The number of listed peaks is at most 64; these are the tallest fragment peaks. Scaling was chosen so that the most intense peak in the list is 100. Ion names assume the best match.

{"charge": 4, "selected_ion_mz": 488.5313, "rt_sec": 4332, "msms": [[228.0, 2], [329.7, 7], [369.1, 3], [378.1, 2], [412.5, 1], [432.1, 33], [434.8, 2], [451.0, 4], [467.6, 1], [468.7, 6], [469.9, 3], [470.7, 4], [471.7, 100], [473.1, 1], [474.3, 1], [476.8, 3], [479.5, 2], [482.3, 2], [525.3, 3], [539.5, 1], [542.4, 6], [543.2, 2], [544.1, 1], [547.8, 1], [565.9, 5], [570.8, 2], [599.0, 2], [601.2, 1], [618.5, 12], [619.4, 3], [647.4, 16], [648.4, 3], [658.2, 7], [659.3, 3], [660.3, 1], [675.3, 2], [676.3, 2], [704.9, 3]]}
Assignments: 329.7 (b5^2+); 432.1 (y11^3+); 525.3 (b4-18); 647.4 (y11^2+); 658.2 (b5); 659.3 (b5 iso1); 704.9 (y12^2+)
Top candidate: (+57.02)-KFPLDPLITHVLPFEK
Certainty: 0.35
Not ruled out: nothing close
Observed mass: 1950.096 Da

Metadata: Peptides were produced with trypsin as the protease. Fragmented by CID. Fragment masses are of low resolution, good to about 0.5 m/z.